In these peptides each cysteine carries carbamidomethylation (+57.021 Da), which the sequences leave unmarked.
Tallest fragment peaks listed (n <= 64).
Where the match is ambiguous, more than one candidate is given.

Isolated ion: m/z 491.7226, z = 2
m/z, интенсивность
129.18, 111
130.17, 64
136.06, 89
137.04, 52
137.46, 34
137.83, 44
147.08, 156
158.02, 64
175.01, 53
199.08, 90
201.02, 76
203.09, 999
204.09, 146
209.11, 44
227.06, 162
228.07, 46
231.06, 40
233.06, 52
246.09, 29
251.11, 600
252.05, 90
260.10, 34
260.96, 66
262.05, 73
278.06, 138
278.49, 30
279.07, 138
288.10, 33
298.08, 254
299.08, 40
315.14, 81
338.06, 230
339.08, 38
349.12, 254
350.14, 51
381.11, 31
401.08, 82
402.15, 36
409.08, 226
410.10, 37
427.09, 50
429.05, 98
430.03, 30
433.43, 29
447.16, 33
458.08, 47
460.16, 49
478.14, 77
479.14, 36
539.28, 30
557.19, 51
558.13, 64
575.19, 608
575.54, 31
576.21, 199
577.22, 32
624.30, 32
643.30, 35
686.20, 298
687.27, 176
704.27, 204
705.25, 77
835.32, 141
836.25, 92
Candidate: FMEPEAMK, confident, 99%
Theoretical neutral mass: 981.4300 Da; Precursor error: +0.7 ppm; Bonds covered: 7 of 7; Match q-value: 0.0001; Protein match: 3-isopropylmalate dehydratase, small subunit (Tery_1041, Q117B1); Protein positions: 55-62; Observed mass: 981.431 Da
Peak assignments:
147.08  y1+
251.11  a2+
260.10  y2-H2O+
278.06  y2+
279.07  b2+
288.10  y5++
349.12  y3+
350.14  y3+ isotope
409.08  y7-H2O++
460.16  y4-H2O+
478.14  y4+
557.19  y5-H2O+
575.19  y5+
686.20  y6-H2O+
704.27  y6+
705.25  b6+
835.32  y7+

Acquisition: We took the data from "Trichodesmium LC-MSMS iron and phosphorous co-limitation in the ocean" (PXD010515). Material from Trichodesmium erythraeum IMS101 was analysed. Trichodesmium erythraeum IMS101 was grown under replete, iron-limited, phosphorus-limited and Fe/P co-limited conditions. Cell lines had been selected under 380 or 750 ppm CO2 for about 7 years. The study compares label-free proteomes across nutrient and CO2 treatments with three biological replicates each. Sample details: strain: IMS101. The proteins had been digested by trypsin. Run on Orbitrap Fusion. The fragment scans are low resolution (about ±0.5 m/z).